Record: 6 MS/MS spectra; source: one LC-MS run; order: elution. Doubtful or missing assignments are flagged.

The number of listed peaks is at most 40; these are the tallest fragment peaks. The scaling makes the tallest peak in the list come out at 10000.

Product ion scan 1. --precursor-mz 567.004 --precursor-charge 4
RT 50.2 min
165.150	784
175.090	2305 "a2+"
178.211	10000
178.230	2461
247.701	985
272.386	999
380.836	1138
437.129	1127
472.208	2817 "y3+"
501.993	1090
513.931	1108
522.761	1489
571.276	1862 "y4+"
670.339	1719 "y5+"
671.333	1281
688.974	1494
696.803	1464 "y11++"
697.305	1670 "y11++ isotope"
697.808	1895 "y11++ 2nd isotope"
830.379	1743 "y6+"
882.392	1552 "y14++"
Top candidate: AMGK(+114.04)AYHPGC(+57.02)FTC(+57.02)VVC(+57.02)HR
Estimated probability: 90%
Molecular formula: C95H145N31O26S4; Measured neutral mass: 2263.987 Da; Stretches of unproven order: A1-K4, A5-H7, P8-T12, C16-R18

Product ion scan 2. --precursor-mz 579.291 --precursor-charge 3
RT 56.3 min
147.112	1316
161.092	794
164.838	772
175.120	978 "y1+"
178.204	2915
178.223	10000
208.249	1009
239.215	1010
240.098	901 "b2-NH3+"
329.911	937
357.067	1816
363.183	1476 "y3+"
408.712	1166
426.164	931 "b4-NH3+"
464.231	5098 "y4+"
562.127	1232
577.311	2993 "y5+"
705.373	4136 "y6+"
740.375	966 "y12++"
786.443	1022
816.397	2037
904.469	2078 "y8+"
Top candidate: QQGEK(+114.04)FAQQITGMR
Estimated probability: 99%
Molecular formula: C72H118N24O24S; Measured neutral mass: 1734.851 Da; Stretches of unproven order: G3-F6, A7-Q8, G12-M13

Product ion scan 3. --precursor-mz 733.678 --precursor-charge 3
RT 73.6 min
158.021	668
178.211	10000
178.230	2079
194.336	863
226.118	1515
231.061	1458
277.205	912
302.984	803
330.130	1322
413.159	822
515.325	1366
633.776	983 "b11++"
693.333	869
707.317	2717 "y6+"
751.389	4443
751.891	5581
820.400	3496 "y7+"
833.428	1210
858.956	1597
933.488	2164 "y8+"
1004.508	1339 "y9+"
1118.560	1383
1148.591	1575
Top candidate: AM(+15.99)K(+114.04)GFGTDEQAIIDC(+57.02)LGSR
Estimated probability: 60%
Runners-up: another sequence or form (40%)
Measured neutral mass: 2198.012 Da

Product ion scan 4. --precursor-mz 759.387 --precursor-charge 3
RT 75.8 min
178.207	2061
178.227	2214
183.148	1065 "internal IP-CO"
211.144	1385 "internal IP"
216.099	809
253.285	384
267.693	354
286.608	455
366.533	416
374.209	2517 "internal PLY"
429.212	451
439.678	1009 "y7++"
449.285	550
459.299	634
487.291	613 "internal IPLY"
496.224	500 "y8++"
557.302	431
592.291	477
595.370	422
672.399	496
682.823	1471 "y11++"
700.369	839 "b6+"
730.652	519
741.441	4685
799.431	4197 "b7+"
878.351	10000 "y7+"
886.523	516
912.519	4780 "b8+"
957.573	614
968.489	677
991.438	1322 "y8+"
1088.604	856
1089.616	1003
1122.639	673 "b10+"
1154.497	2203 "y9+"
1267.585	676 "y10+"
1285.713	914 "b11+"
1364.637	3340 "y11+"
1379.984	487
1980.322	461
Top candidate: LK(+114.04)AGDTVIPLYIPQC(+57.02)GEC(+57.02)K
Estimated probability: 90%
Molecular formula: C99H162N26O31S2; Measured neutral mass: 2275.139 Da; Stretches of unproven order: L1-T6, P13-K19

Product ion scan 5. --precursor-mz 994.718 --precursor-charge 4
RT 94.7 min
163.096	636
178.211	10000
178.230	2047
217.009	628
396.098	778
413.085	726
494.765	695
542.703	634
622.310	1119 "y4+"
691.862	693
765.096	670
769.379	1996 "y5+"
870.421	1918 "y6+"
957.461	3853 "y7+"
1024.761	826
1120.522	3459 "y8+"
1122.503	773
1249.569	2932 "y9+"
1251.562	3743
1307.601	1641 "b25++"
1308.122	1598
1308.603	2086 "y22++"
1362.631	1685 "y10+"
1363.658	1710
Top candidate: DSSVGK(+114.04)MIGQATAADQEKNPEGDGLLEYSTFNFWR
Estimated probability: 55%
Runners-up: another sequence or form (45%)
Measured neutral mass: 3974.843 Da

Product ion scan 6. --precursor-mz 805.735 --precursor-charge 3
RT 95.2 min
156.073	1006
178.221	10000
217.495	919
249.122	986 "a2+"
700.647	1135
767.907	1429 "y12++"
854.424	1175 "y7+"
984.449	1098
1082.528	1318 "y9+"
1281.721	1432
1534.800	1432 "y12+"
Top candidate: EFEFSQLPLK(+114.04)VEFLEC(+57.02)SAK
Estimated probability: 60%
Runners-up: another sequence or form (40%)
Measured neutral mass: 2414.183 Da

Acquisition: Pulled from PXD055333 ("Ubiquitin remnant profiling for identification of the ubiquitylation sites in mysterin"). Sample species: Homo sapiens. Sample conditions: strain: HEK293T; material: cells; extract: K-ε-GG ubiquitin remnant peptide enrichment. enzyme=trypsin. MS2 spectra: HCD, acquired on Orbitrap Fusion Lumos.